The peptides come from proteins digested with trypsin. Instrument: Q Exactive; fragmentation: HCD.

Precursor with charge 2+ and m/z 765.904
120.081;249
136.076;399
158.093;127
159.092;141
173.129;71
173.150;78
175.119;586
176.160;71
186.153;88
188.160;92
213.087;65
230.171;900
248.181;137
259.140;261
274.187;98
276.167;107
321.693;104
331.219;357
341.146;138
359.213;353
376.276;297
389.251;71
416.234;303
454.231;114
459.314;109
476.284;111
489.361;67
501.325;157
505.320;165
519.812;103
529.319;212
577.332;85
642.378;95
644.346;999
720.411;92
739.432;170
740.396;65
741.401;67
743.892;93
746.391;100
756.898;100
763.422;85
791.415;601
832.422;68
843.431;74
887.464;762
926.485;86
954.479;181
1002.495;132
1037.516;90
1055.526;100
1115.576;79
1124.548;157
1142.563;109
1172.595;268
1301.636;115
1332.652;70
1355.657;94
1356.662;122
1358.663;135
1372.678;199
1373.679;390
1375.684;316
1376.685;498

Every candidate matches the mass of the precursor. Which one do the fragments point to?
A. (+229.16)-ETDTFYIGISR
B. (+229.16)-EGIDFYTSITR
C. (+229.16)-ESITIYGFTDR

Answer: B
A count of matched b and y ions gives 4 for A, 18 for B and 4 for C.

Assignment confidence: 99%
Fragment assignments: imm F 120.081; imm Y 136.076; y1-NH3 158.093; y1 175.119; tag ion 230.171; y2-NH3 259.140; y2 276.167; a1 331.219; b1 359.213; y3 389.251; b2 416.234; y4 476.284; a3 501.325; b3 529.319; y5 577.332; b4 644.346; y6 740.396; precursor-H2O++ 756.898; a5 763.422; b5 791.415; y7 887.464; a6 926.485; b6 954.479; y8 1002.495; b7-H2O 1037.516; b7 1055.526; y9 1115.576; b8-H2O 1124.548; b8 1142.563; y10 1172.595